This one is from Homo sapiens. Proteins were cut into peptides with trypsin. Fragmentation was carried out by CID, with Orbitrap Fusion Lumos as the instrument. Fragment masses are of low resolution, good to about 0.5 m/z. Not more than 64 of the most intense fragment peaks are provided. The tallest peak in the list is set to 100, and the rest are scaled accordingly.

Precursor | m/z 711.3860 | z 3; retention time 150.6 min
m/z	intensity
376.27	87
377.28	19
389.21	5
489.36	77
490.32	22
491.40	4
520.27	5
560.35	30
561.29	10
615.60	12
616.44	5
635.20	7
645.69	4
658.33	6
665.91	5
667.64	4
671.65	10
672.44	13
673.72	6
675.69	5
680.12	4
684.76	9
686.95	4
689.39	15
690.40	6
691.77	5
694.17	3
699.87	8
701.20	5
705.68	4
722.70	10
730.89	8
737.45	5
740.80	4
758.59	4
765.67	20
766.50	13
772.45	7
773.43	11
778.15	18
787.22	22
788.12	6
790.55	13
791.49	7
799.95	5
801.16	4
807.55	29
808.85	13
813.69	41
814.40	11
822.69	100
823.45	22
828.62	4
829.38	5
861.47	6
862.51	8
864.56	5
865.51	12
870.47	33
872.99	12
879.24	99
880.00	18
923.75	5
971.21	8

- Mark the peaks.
  376.27 y1, 377.28 y1 isotope, 489.36 y2, 490.32 y2 isotope, 560.35 y3, 561.29 y3 isotope, 615.60 b11++, 689.39 y4, 690.40 y4 isotope, 722.70 b13++, 772.45 y5-H2O, 773.43 y5-NH3 or a7, 787.22 b14++, 790.55 y5, 791.49 y5 isotope, 813.69 b15-H2O++, 822.69 b15++, 879.24 b16++

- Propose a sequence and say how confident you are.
  TAHSFEQVLTDITEAIK[TMT6plex]
P(correct): 99%